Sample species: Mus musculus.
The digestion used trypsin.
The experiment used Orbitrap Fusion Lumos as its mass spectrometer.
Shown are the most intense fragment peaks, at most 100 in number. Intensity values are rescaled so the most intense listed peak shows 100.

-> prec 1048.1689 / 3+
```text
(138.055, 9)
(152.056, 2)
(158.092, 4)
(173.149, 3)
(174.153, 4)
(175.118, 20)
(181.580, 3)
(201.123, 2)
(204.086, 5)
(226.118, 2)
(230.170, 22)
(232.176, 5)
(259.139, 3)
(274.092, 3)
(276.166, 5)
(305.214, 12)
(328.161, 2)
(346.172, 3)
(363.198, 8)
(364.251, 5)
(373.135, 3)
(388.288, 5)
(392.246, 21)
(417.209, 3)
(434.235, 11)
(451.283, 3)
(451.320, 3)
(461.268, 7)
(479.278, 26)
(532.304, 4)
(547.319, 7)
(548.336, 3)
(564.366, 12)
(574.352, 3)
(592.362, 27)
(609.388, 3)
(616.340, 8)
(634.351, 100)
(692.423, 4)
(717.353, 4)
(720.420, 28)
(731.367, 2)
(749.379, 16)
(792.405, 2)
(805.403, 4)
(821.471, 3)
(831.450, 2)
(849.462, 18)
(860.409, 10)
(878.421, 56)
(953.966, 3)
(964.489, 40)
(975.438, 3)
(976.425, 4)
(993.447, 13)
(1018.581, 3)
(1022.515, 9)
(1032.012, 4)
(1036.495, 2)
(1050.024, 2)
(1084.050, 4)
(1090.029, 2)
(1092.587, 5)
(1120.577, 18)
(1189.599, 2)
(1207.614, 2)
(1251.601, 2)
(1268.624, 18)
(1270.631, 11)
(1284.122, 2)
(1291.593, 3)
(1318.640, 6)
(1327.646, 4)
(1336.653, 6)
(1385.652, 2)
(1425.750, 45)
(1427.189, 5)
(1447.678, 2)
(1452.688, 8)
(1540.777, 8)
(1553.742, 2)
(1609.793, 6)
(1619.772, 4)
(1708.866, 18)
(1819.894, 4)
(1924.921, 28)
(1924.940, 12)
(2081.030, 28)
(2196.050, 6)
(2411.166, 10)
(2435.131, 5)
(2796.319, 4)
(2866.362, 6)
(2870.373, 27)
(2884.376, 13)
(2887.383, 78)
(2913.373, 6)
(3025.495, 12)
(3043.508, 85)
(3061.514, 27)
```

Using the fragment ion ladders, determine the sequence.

For the precursor at m/z 1048.1689 in charge state 3+, the neutral mass is 3141.485 Da.

We read the y series from the C-terminus, starting from water plus a proton (19.018):
y1 175.118: +156.100 = R
y2 276.166: +101.048 = T
y3 363.198: +87.032 = S
y4 434.235: +71.037 = A
y5 547.319: +113.084 = L/I
y6 634.351: +87.032 = S
y7 749.379: +115.028 = D
y8 878.421: +129.042 = E
y9 993.447: +115.026 = D
y10 1425.750: +432.303 = K(+304.21)
y11 1540.777: +115.027 = D
From the last y ion up to MH+: 1601.72 = a gap that this step does not resolve

b ladder from the N-terminus, baseline proton = 1.007:
b1 392.246: +391.239 = S with the terminal +304.21
b2 479.278: +87.032 = S
b3 592.362: +113.084 = L/I
b4 720.420: +128.058 = Q
b5 849.462: +129.042 = E
b6 964.489: +115.027 = D
b ion 1120.577: +156.088 = a gap consistent with R, or G + V
b ion 1207.614: +87.037 = S
b ion 1336.653: +129.039 = E

Across the two ladders, b 1336.653 to the complement of y 1540.777: 266.07 = a gap that this step does not resolve

These singly charged ions give only part of the sequence: (tmtpro)-SSLQED[156.088]SE[266.07]DK(tmtpro)DEDSLASTR. I and L are not distinguished.

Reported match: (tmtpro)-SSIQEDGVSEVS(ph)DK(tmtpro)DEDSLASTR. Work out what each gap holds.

156.088: GV, 156.090 by calculation
266.07: VS(ph), 266.067 by calculation
Calculated mass 3141.485 Da; observed 3141.485 Da.

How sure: 99%
Peak identities: 158.092 [y1-17], 175.118 [y1], 201.123 [internal SI], 259.139 [y2-17], 276.166 [y2], 305.214 [cleaved tag], 346.172 [y3-17], 363.198 [y3], 364.251 [a1], 373.135 [internal QED], 392.246 [b1], 417.209 [y4-17], 434.235 [y4], 451.283 [a2], 461.268 [b2-18], 479.278 [b2], 547.319 [y5], 548.336 [internal DK(tmtpro)], 564.366 [a3], 574.352 [b3-18], 592.362 [b3], 616.340 [y6-18], 634.351 [y6], 692.423 [a4], 720.420 [b4], 731.367 [y7-18], 749.379 [y7], 792.405 [internal DK(tmtpro)DE], 805.403 [y12-98^2+], 821.471 [a5], 831.450 [b5-18], 849.462 [b5], 860.409 [y8-18], 878.421 [y8], 964.489 [b6], 975.438 [y9-18], 976.425 [y9-17], 993.447 [y9], 1084.050 [b15-98^2+], 1092.587 [a8], 1120.577 [b8], 1189.599 [b9-18], 1207.614 [b9], 1318.640 [b10-18], 1336.653 [b10], 1425.750 [y10], 1540.777 [y11], 1609.793 [y12-98], 1619.772 [b13-98], 1708.866 [y13-98], 1924.940 [y15-98], 2081.030 [y17-98], 2196.050 [y18-98], 2411.166 [b17-98]